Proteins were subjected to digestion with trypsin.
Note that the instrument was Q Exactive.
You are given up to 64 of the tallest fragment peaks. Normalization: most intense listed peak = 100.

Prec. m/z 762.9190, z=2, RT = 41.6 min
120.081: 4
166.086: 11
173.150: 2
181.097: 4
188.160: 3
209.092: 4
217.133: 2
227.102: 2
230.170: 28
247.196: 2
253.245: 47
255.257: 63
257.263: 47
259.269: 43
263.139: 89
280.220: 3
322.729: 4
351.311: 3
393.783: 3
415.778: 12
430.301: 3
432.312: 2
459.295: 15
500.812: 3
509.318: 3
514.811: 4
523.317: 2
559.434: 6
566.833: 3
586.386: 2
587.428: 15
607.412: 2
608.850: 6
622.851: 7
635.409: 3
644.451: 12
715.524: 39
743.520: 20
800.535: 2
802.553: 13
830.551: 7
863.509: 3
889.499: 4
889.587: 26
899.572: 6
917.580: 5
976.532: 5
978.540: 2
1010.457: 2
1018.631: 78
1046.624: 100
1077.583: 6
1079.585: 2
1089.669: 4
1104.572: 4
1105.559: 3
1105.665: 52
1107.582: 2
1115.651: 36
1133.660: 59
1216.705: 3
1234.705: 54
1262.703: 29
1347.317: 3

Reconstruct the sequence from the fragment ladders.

Precursor: m/z 762.9190; charge: 2+; neutral mass: 1523.823 Da.

b series (read from the N-terminus; start 1.007, a proton):
b1 587.428: +586.421 = K(+229.16) with the terminal +229.16
b2 644.451: +57.023 = G
b3 743.520: +99.069 = V
b4 830.551: +87.031 = S
b5 917.580: +87.029 = S
b6 1046.624: +129.044 = E
b7 1133.660: +87.036 = S
b8 1262.703: +129.043 = E
From the last b ion to the whole peptide (MH+, less water): 244.12 = a mass that would fit F + P, or L/I + M

Putting the steps together: [+229.1629]-K[+229.1629]GVSSESE(244.12 Da). This is not a full sequence.

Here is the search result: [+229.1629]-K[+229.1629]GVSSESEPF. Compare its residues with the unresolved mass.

244.12 = PF (calculated 244.121)
The peptide's calculated mass is 1523.824 Da.

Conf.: 99%
Peak labels: 1046.624: b6 | 263.139: y2 | 1018.631: a6 | 1133.660: b7 | 1234.705: a8 | 1105.665: a7 | 715.524: a3 | 1115.651: b7-H2O | 1262.703: b8 | 230.170: whole tag | 889.587: a5 | 743.520: b3 | 459.295: b5^2+ | 587.428: b1 | 802.553: a4 | 644.451: b2 | 166.086: y1 | 830.551: b4 | 622.851: b8-H2O^2+ | 899.572: b5-H2O | 559.434: a1 | 917.580: b5 | 120.081: immonium F | 514.811: b6-H2O^2+ | 209.092: internal EP-H2O | 227.102: internal EP